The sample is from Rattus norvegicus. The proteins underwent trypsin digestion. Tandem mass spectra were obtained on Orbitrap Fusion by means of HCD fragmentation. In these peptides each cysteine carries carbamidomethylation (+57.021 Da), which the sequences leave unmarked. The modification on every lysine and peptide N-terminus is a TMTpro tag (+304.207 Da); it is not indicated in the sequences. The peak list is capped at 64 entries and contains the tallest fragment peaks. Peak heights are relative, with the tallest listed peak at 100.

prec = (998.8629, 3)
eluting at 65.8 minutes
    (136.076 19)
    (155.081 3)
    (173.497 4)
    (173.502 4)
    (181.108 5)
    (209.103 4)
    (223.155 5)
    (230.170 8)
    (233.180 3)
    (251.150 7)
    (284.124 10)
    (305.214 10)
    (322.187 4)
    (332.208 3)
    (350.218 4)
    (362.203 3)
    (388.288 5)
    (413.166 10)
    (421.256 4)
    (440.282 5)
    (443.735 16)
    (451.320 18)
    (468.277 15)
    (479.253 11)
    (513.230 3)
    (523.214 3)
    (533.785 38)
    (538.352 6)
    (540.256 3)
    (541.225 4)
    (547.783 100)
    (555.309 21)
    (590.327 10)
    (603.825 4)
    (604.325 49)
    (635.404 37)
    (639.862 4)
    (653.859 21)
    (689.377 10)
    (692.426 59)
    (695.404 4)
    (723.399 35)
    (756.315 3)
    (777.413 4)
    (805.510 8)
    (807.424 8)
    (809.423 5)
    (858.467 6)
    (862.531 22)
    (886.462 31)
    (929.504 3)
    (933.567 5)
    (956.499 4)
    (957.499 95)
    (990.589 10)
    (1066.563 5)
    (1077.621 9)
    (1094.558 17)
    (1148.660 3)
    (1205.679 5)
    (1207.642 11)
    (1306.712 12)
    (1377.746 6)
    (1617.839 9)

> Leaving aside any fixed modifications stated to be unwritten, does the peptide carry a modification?
Modifications to report: none.

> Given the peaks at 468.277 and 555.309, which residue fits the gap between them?
The interval measures 87.032 and matches serine (S), residue mass 87.032.

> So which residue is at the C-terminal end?
K = lysine.

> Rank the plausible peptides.
1. YSPAYAHLVAPGEEGASGAGLGPSK [99%]

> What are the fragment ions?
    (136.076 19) [Imm-Y]
    (155.081 3) [int PG]
    (173.497 4) [?]
    (173.502 4) [?]
    (181.108 5) [int AH-CO]
    (209.103 4) [int AH]
    (223.155 5) [int HL-CO]
    (230.170 8) [?]
    (233.180 3) [?]
    (251.150 7) [int HL]
    (284.124 10) [int PGE]
    (305.214 10) [intact tag]
    (322.187 4) [int AHL]
    (332.208 3) [?]
    (350.218 4) [int HLV]
    (362.203 3) [?]
    (388.288 5) [?]
    (413.166 10) [int PGEE]
    (421.256 4) [int AHLV]
    (440.282 5) [a1]
    (443.735 16) [?]
    (451.320 18) [y1]
    (468.277 15) [b1]
    (479.253 11) [?]
    (513.230 3) [?]
    (523.214 3) [?]
    (533.785 38) [?]
    (538.352 6) [y2]
    (540.256 3) [int PAYAH]
    (541.225 4) [int PGEEGA]
    (547.783 100) [b7++]
    (555.309 21) [b2]
    (590.327 10) [?]
    (603.825 4) [?]
    (604.325 49) [b8++]
    (635.404 37) [y3]
    (639.862 4) [?]
    (653.859 21) [b9++]
    (689.377 10) [b10++]
    (692.426 59) [y4]
    (695.404 4) [a4]
    (723.399 35) [b4]
    (756.315 3) [?]
    (777.413 4) [?]
    (805.510 8) [y5]
    (807.424 8) [?]
    (809.423 5) [y15++]
    (858.467 6) [a5]
    (862.531 22) [y6]
    (886.462 31) [b5]
    (929.504 3) [a6]
    (933.567 5) [y7]
    (956.499 4) [?]
    (957.499 95) [b6]
    (990.589 10) [y8]
    (1066.563 5) [a7]
    (1077.621 9) [y9]
    (1094.558 17) [b7]
    (1148.660 3) [y10]
    (1205.679 5) [y11]
    (1207.642 11) [b8]
    (1306.712 12) [b9]
    (1377.746 6) [b10]
    (1617.839 9) [y15]

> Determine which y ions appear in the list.
y1, y2, y3, y4, y5, y6, y7, y8, y9, y10, y11 and y15.

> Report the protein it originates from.
Peroxisomal targeting signal 1 receptor (Pex5, Q2M2R8), residues 433 to 457.

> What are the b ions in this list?
b1, b2, b4, b5, b6, b7, b8, b9 and b10.

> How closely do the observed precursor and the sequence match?
The m/z calculates to 998.8654, so the error is -2.5 ppm.